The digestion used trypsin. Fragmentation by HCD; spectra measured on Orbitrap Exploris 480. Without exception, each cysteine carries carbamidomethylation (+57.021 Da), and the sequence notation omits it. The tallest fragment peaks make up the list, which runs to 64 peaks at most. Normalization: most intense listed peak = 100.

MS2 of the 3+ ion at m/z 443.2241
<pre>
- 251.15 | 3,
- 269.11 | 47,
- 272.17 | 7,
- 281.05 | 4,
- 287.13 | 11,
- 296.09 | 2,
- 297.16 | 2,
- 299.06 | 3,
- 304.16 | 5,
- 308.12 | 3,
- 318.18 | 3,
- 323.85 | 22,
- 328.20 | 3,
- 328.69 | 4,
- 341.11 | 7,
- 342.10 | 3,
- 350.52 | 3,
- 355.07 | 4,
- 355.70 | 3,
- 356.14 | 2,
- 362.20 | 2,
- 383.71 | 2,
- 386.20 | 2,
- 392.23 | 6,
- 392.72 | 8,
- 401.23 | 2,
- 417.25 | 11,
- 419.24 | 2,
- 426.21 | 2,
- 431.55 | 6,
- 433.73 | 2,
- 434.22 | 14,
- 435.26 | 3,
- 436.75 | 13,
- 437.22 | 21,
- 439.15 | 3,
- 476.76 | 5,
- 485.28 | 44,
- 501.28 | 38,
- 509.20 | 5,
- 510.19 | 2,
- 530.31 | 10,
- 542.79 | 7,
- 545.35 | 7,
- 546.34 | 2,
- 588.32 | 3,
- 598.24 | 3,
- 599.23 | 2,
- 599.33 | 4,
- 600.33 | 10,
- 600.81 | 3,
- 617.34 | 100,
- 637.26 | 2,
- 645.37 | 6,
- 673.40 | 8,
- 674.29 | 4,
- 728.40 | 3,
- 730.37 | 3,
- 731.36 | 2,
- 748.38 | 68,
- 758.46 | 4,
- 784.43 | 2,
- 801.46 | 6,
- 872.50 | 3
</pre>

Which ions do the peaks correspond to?
287.13 is y2-17; 297.16 is int PAQ; 304.16 is y2; 323.85 is y8(3+); 328.20 is y5-18(2+); 328.69 is y5-17(2+); 341.11 is b3-18; 342.10 is b3-17; 362.20 is y9(3+); 392.23 is y6-18(2+); 392.72 is y6-17(2+); 401.23 is y6(2+); 417.25 is y3; 436.75 is y7(2+); 437.22 is prec-18(3+); 439.15 is b4-17; 476.76 is y8-17(2+); 485.28 is y8(2+); 509.20 is b5-18; 510.19 is b5-17; 542.79 is y9(2+); 545.35 is y4; 637.26 is b6-18; 673.40 is y5; 784.43 is y6-17; 801.46 is y6; 872.50 is y7

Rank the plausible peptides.
QDDPAQQKLER (prob. 99%)
Looks chimeric with: HMSGGQLR/2 at m/z 443.22, with 269.11 is b2; 356.14 is b3; 530.31 is y5; 598.24 is b6; 617.34 is y6; 748.38 is y7